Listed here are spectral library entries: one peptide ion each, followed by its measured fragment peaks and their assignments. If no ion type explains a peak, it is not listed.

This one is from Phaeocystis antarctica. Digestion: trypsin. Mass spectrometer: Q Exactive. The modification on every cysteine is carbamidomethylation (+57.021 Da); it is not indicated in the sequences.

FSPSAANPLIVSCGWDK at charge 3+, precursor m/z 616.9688
```text
129.102 (rel. int. 0.69) y1-H2O;
130.086 (rel. int. 0.30) y1-NH3;
147.112 (rel. int. 0.63) y1;
159.092 (rel. int. 0.40) Imm-W;
207.112 (rel. int. 0.62) a2;
235.106 (rel. int. 0.30) b2;
262.139 (rel. int. 0.23) y2;
327.165 (rel. int. 0.21) internal-PSAA;
441.208 (rel. int. 0.93) internal-PSAAN;
505.238 (rel. int. 0.29) y4;
665.269 (rel. int. 0.35) y5;
675.308 (rel. int. 0.49) b7;
752.301 (rel. int. 0.81) y6;
851.366 (rel. int. 1.00) y7;
964.454 (rel. int. 0.84) y8;
1174.587 (rel. int. 0.23) y10
```
Conf.: 99%

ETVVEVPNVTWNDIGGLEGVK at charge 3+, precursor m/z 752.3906
```text
159.092 (rel. int. 0.76) Imm-W;
173.128 (rel. int. 0.11) internal-TV-CO;
183.113 (rel. int. 0.14) internal-TV-H2O;
199.144 (rel. int. 0.13) internal-VV;
201.123 (rel. int. 0.31) internal-TV;
212.103 (rel. int. 0.62) internal-PN;
213.087 (rel. int. 0.37) b2-H2O;
229.117 (rel. int. 0.39) internal-VE;
230.076 (rel. int. 0.11) internal-ND;
231.097 (rel. int. 0.15) b2;
303.202 (rel. int. 0.27) y3;
311.171 (rel. int. 0.44) internal-VPN;
312.154 (rel. int. 0.51) b3-H2O;
328.185 (rel. int. 0.26) internal-VVE;
330.165 (rel. int. 0.20) b3;
411.225 (rel. int. 0.33) b4-H2O;
412.220 (rel. int. 0.19) internal-PNVT;
429.234 (rel. int. 0.26) b4;
432.244 (rel. int. 0.16) y4;
530.279 (rel. int. 0.12) a5;
540.266 (rel. int. 0.30) b5-H2O;
558.278 (rel. int. 0.28) b5;
602.353 (rel. int. 0.23) y6;
639.338 (rel. int. 0.20) b6-H2O;
657.342 (rel. int. 0.16) b6;
659.371 (rel. int. 1.00) y7;
772.460 (rel. int. 0.44) y8;
887.482 (rel. int. 0.40) y9;
984.495 (rel. int. 0.13) y10-NH3;
1001.522 (rel. int. 0.63) y10;
1187.603 (rel. int. 0.46) y11;
1288.648 (rel. int. 0.34) y12
```
Conf.: 99%

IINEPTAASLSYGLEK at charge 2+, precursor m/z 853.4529
```text
129.102 (rel. int. 0.05) y1-H2O;
136.075 (rel. int. 0.09) Imm-Y;
147.112 (rel. int. 0.05) y1;
171.112 (rel. int. 0.07) internal-GL;
181.097 (rel. int. 0.08) internal-PT-H2O;
199.107 (rel. int. 0.09) internal-PT;
199.180 (rel. int. 0.65) a2;
216.097 (rel. int. 0.17) internal-NE-CO;
226.082 (rel. int. 0.21) internal-NE-H2O;
227.175 (rel. int. 0.42) b2;
228.134 (rel. int. 0.10) internal-IN;
244.092 (rel. int. 0.37) internal-NE;
252.133 (rel. int. 0.05) internal-PTA-H2O;
258.144 (rel. int. 0.06) y2-H2O;
270.144 (rel. int. 0.08) internal-PTA;
276.155 (rel. int. 0.07) y2;
308.124 (rel. int. 0.02) internal-SYG;
341.146 (rel. int. 0.04) internal-NEP;
341.181 (rel. int. 0.07) internal-PTAA;
341.217 (rel. int. 0.38) b3;
357.176 (rel. int. 0.13) internal-INE;
428.212 (rel. int. 0.03) internal-PTAAS;
442.264 (rel. int. 0.06) a4;
446.262 (rel. int. 0.18) y4;
453.237 (rel. int. 0.02) b4-NH3;
470.261 (rel. int. 0.11) b4;
609.324 (rel. int. 0.18) y5;
618.824 (rel. int. 0.19) y12^2;
696.352 (rel. int. 0.29) y6;
722.359 (rel. int. 0.02) b7-NH3;
809.435 (rel. int. 0.13) y7;
896.471 (rel. int. 0.24) y8;
967.505 (rel. int. 0.24) y9;
1038.545 (rel. int. 0.19) y10;
1139.582 (rel. int. 0.14) y11;
1218.646 (rel. int. 0.06) y12-H2O;
1236.643 (rel. int. 1.00) y12;
1347.665 (rel. int. 0.02) y13-H2O;
1365.691 (rel. int. 0.08) y13;
1479.724 (rel. int. 0.15) y14
```
Conf.: 99%

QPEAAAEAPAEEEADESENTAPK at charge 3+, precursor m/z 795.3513
```text
226.154 (rel. int. 0.14) y2-H2O;
244.165 (rel. int. 1.00) y2;
298.139 (rel. int. 0.59) internal-PEA;
315.201 (rel. int. 0.28) y3;
316.113 (rel. int. 0.08) internal-EAD;
338.135 (rel. int. 0.39) b3-NH3;
369.176 (rel. int. 0.14) internal-PEAA;
409.172 (rel. int. 0.55) b4-NH3;
427.184 (rel. int. 0.25) internal-PAEE;
440.216 (rel. int. 0.08) internal-PEAAA;
480.205 (rel. int. 0.59) b5-NH3;
530.292 (rel. int. 0.08) y5;
551.243 (rel. int. 0.26) b6-NH3;
556.224 (rel. int. 0.19) internal-PAEEE;
568.270 (rel. int. 0.07) b6;
659.335 (rel. int. 0.14) y6;
679.305 (rel. int. 0.32) b7-H2O;
680.290 (rel. int. 0.23) b7-NH3;
697.315 (rel. int. 0.28) b7;
746.369 (rel. int. 0.45) y7;
750.342 (rel. int. 0.53) b8-H2O;
768.352 (rel. int. 0.78) b8;
857.396 (rel. int. 0.08) y8-H2O;
875.411 (rel. int. 0.29) y8;
918.430 (rel. int. 0.12) b10-H2O;
936.441 (rel. int. 0.18) b10;
990.435 (rel. int. 0.59) y9;
1047.470 (rel. int. 0.17) b11-H2O;
1061.471 (rel. int. 0.42) y10;
1190.519 (rel. int. 0.16) y11;
1319.552 (rel. int. 0.08) y12
```
Conf.: 99%